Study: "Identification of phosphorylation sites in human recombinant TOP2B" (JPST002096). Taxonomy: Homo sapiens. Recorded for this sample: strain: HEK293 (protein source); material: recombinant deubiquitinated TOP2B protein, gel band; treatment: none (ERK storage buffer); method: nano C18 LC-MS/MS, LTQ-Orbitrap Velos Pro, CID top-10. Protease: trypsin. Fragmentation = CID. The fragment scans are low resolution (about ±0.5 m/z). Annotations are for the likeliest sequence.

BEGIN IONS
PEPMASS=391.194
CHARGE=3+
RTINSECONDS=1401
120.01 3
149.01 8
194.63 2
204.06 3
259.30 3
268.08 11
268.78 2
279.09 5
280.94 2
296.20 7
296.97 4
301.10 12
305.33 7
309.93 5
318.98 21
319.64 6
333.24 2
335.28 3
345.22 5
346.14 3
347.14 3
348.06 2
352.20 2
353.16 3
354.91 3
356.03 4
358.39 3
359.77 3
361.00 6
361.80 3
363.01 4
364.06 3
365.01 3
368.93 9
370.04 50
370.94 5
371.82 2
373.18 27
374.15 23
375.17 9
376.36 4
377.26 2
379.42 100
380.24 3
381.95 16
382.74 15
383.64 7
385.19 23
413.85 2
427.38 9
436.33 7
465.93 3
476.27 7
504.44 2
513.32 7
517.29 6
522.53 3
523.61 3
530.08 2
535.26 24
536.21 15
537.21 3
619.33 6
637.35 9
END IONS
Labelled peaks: immonium F 120.01; y2 204.06; y5^2+ 268.08; y3 301.10; y6^2+ or b5^2+ 318.98; b3 373.18; p-H2O^3+ 385.19; b7-H2O^2+ 427.38; y5 535.26; b5 637.35
Peptide: KDEYTFSPGK (0.99)
Chemical formula: C53H78N12O18; Protein: DNA topoisomerase 2-beta (TOP2B, Q02880); Location: 1418-1427; Organism: Homo sapiens; Precursor neutral mass: 1170.560 Da